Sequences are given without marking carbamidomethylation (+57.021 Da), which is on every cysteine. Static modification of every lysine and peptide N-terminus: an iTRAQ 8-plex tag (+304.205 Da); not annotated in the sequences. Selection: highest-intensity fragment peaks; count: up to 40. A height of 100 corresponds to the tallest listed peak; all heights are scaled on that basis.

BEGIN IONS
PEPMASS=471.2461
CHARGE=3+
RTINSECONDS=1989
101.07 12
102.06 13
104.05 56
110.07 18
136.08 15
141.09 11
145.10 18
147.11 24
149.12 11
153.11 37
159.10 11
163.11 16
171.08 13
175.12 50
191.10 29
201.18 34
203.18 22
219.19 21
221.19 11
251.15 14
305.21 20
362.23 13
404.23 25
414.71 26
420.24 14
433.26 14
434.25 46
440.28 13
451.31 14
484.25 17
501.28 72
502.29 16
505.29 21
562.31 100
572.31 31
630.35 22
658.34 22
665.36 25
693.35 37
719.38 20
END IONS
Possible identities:
  EAGMFAPTQR: very strong, 99%
Molecular formula: C54[13C]7H98N17[15N]O18S | Explained intensity: 54% | Bonds covered: 8 of 9 | Protein match: choline-phosphate cytidylyltransferase (PCYT1A, A0A452F7J3) | Organism: Capra hircus
Fragment ions:
- 562.31: b3+
- 501.28: y4+
- 104.05: Imm-M
- 175.12: y1+
- 434.25: b1+
- 693.35: b4+
- 572.31: y5+
- 665.36: a4+
- 404.23: y3+
- 505.29: b2+
- 719.38: y6+
- 484.25: y4-NH3+
- 251.15: y4++
- 102.06: Imm-E
- 101.07: Imm-Q

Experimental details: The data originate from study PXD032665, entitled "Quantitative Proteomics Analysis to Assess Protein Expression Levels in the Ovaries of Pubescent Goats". The sample was obtained from Capra hircus. Experimental condition: strain: Anhui white goat; material: ovary; itraq mix: prepubertal and pubertal ovaries. Enzymatic digestion was performed using trypsin. Spectrometer: Q Exactive HF.